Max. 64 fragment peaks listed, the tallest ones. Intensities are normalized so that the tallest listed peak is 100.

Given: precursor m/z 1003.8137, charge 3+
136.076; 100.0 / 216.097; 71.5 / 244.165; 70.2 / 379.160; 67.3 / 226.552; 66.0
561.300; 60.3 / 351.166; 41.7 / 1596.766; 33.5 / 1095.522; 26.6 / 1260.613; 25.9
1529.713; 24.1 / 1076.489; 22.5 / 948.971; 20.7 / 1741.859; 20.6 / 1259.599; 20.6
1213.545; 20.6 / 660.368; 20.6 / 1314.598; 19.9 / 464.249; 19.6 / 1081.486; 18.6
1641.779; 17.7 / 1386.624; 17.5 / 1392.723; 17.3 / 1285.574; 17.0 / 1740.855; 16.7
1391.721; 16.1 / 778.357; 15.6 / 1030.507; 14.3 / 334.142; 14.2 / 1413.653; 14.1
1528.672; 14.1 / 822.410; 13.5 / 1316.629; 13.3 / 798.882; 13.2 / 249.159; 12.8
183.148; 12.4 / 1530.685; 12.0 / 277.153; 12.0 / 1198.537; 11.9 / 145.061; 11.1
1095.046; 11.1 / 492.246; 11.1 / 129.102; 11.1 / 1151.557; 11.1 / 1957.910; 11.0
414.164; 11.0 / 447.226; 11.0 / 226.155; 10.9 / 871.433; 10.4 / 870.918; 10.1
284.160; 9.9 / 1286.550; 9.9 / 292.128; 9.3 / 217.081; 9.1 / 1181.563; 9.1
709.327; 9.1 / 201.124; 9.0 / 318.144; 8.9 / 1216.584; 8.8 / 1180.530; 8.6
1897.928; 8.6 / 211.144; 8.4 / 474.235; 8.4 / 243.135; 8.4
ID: SGAYISEIEYGVVIDVTHGDEDVPGYPK (confidence 0.99)
Modifications: none
Chemical formula: C135H201N31O47
Precursor mass error: -3.3 ppm
Explained intensity: 65%
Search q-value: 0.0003
Organism: Fervidobacterium changbaicum
Observed mass: 3008.419 Da
Ion assignments: 129.102: y1-18; 136.076: immonium Y; 145.061: b2; 201.124: internal-IS; 216.097: b3; 217.081: internal-SE; 226.155: y2-18; 243.135: internal-EI; 244.165: y2; 249.159: internal-YI-28; 277.153: internal-YI; 292.128: internal-GAY; 318.144: internal-PGY; 351.166: a4; 379.160: b4; 447.226: y4-17; 464.249: y4; 474.235: b5-18; 492.246: b5; 561.300: y5; 660.368: y6; 870.918: y16(2+); 948.971: y18(2+); 1030.507: y19(2+); 1076.489: y10; 1151.557: y21(2+); 1213.545: y11; 1259.599: y23(2+); 1314.598: y12; 1413.653: y13; 1528.672: y14; 1596.766: b15; 1641.779: y15; 1740.855: y16; 1741.859: y16 13C

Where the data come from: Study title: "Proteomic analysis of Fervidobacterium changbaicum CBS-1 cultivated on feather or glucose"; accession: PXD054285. The sample derives from Fervidobacterium changbaicum. Sample details: strain: CBS-1; genome: CP026721. The digesting enzyme was trypsin. Measurements were performed with Orbitrap Exploris 480 as the instrument.